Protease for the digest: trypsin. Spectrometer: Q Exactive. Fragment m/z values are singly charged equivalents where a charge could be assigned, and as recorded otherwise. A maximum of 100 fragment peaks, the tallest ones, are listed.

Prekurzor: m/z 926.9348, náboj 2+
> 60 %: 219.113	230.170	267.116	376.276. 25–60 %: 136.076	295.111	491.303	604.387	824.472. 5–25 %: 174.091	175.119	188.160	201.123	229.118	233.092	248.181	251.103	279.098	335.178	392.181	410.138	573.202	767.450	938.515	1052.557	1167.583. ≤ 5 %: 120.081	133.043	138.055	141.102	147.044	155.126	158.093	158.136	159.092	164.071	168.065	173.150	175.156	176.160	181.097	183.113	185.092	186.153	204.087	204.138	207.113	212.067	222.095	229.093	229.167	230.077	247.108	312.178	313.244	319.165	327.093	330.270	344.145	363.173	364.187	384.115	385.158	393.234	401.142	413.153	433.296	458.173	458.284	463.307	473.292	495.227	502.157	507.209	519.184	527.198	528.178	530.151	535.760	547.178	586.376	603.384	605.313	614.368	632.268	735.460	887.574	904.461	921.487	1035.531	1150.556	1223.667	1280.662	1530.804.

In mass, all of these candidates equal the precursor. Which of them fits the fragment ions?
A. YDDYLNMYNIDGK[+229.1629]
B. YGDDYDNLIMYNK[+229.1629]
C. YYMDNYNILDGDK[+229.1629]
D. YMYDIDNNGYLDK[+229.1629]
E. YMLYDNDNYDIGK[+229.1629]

D, peptide YMYDIDNNGYLDK[+229.1629]. Totals of matched b and y ions: 4 for A, 1 for B, 5 for C, 12 for D and 6 for E.

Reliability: very strong
Fragment annotation:
y1 376.276
a2 267.116
intact tag 230.170
immonium Y 136.076
y3 604.387
y2 491.303
b2 295.111
y5 824.472
internal-YD 279.098
internal-MYD 410.138
y4 767.450
y8 1167.583
internal-DI-CO 201.123
y6 938.515
y7 1052.557
internal-YD-CO 251.103
internal-DI 229.118
internal-YDI 392.181
b4 573.202
internal-DN 230.077
y6-NH3 921.487
y8-NH3 1150.556
y7-NH3 1035.531
internal-NN 229.093
internal-YDID 507.209
internal-DNNG 401.142
y2-H2O 473.292
internal-DID 344.145
y3-H2O 586.376
b3 458.173
y9 1280.662